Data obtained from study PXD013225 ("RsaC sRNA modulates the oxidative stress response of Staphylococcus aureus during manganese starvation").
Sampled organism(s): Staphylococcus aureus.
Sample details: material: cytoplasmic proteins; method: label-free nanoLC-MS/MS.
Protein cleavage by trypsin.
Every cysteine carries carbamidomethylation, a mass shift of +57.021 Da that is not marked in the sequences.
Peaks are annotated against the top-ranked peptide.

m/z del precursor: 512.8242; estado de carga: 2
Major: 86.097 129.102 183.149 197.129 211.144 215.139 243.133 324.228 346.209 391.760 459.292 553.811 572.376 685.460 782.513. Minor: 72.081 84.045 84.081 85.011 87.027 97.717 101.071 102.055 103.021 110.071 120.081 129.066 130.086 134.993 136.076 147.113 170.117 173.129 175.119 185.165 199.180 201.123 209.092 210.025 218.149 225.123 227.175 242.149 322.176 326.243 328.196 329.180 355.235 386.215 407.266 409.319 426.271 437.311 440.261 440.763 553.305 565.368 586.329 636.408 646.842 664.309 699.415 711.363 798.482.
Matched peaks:
| m/z | ion |
|---|---|
| 147.113 | y1 |
| 218.149 | y2 |
| 346.209 | y3 |
| 459.292 | y4 |
| 572.376 | y5 |
| 685.460 | y6 |
| 782.513 | y7 |
| 391.760 | y7^2 |
| 243.133 | b2 |
| 129.102 | y1-18 |
| 130.086 | y1-17 |
| 201.123 | y2-17 |
| 328.196 | y3-18 |
| 329.180 | y3-17 |
| 225.123 | b2-18 |
| 322.176 | b3-18 |
| 102.055 | a1 |
| 215.139 | a2 |
| 183.149 | internal IP-28 |
| 199.180 | internal IL-28 |
| 211.144 | internal IP |
| 227.175 | internal IL |
| 242.149 | internal IQ |
| 324.228 | internal IPI |
| 355.235 | internal LIQ |
| 426.271 | internal LIQA |
| 437.311 | internal IPIL |
| 565.368 | internal PILIQ |
| 636.408 | internal PILIQA |
| 84.045 | imm. E-18 |
| 84.081 | imm. K-17 |
| 86.097 | imm. L/I |
| 101.071 | imm. Q |
Call: EIPILIQAK
How sure: very high
Modified residues: none; Formula: C48H85N11O13; Share of listed intensity explained: 81%; Cleavages seen: 7 of 8; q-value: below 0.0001; Source protein: Valine--tRNA ligase (valS, Q931Q1); Residues: 747-755; Species: Staphylococcus aureus; Measured neutral mass: 1023.634 Da; Order not shown by the fragments: E1-I2